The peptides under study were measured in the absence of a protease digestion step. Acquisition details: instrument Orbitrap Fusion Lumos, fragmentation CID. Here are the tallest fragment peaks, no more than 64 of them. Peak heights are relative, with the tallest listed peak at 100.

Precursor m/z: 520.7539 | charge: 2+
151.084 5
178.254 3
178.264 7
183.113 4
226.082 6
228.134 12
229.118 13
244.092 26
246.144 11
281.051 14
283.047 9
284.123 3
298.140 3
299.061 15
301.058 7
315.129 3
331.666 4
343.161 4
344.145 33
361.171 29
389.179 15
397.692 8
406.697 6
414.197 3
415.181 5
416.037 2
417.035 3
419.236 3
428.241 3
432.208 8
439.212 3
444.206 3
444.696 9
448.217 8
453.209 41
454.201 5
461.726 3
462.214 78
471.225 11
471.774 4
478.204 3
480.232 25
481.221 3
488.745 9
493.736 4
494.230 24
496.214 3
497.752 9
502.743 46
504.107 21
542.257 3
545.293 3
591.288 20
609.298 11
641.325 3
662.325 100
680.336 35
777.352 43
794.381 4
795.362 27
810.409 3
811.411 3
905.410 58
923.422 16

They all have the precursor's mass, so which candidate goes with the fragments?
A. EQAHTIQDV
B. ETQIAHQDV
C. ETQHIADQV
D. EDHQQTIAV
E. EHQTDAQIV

C - ETQHIADQV.

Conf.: 99%
Annotation:
662.325,b6-H2O+
462.214,b8++
905.410,b8-H2O+
777.352,b7-H2O+
453.209,b8-H2O++
680.336,b6+
344.145,y3-NH3+
361.171,y3+
795.362,b7+
244.092,DQ internal
591.288,b5-H2O+
923.422,b8+
389.179,b7-H2O++
229.118,y2-NH3+
228.134,y2-H2O+
609.298,b5+
246.144,y2+
432.208,y4+
415.181,y4-NH3+
343.161,y3-H2O+
331.666,b6-H2O++
478.204,b4-H2O+
315.129,ADQ internal
496.214,b4+
414.197,y4-H2O+
811.411,y7+ iso1
545.293,y5+
810.409,y7+